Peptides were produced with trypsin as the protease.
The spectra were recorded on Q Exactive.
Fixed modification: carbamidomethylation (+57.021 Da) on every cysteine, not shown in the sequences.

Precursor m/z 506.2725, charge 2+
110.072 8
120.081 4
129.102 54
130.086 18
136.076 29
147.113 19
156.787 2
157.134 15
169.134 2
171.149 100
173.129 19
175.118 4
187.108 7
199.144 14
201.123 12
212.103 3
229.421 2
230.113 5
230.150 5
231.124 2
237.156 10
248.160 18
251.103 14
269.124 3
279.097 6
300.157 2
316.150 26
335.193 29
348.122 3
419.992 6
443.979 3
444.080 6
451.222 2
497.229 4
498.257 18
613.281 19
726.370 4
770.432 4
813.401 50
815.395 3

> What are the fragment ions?
147.113 is y1 +K; 248.160 is y2 +T; 335.193 is y3 +S; 498.257 is y4 +Y; 613.281 is y5 +D; 726.370 is y6 +L; 813.401 is y7 +S; 199.144 is b2 +VV; 129.102 is y1-H2O; 130.086 is y1-NH3; 230.150 is y2-H2O; 171.149 is a2; 173.129 is int SL-CO; 187.108 is int VS; 201.123 is int SL; 251.103 is int YS; 279.097 is int DY; 316.150 is int SLD; 136.076 is Y immonium

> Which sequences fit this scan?
VVSLDYSTK (confidence 99%)

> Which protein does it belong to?
Putative PTS system fructose-specific EIIABC component (TPHV1_320017, A0A0B7GUS7, Treponema phagedenis), residues 78 to 86; the same sequence is also encoded elsewhere (other genes: 1).

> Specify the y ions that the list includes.
y1, y2, y3, y4, y5, y6 and y7.

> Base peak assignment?
m/z 171.149 = a2; the first 2 residues (VV), charge 1+, minus CO.

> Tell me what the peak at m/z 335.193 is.
Ion: y3. m/z: 335.193. Corresponds to the last 3 residues (STK), charge 1+.